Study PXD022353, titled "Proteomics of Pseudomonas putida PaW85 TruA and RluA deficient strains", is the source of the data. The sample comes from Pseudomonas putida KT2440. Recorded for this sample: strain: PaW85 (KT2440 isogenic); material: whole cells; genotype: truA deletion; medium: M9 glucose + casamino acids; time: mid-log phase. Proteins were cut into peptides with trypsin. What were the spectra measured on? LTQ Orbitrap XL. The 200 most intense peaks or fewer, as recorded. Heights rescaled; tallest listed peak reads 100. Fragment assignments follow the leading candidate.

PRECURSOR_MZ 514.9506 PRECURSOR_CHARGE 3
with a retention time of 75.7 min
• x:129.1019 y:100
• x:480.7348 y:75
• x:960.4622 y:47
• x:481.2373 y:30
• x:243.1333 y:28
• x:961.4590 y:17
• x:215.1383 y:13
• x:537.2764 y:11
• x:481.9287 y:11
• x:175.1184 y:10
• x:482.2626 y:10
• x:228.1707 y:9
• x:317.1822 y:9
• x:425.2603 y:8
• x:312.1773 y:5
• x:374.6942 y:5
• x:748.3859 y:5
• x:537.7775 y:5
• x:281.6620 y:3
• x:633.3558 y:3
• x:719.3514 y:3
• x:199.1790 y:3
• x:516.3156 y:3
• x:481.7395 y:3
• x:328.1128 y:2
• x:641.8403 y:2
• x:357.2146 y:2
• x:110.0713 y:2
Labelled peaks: 175.1184 (y1 +R); 312.1773 (y2 +H); 425.2603 (y3 +L); 281.6620 (y4^2+ +H); 633.3558 (y5 +A); 317.1822 (y5^2+); 748.3859 (y6 +D); 374.6942 (y6^2+); 960.4622 (y8 +PD); 480.7348 (y8^2+); 537.2764 (y9^2+ +I); 481.9287 (y12^3+ +KEL); 228.1707 (b2 +VK); 357.2146 (b3 +E); 215.1383 (int EL-CO); 243.1333 (int EL); 328.1128 (int PDD); 110.0713 (imm H); 481.2373 (y8^2+ 13C); 481.7395 (y8^2+ 13C2); 482.2626 (y12^3+ 13C); 537.7775 (y9^2+ 13C); 961.4590 (y8 13C)
Putative IDs:
* VKELIPDDAHLHR - 99%
Modified residues: none; Elemental formula: C68H111N21O20; Precursor error: -0.9 ppm; Explained intensity: 74%; Cleavages seen: 11 of 12; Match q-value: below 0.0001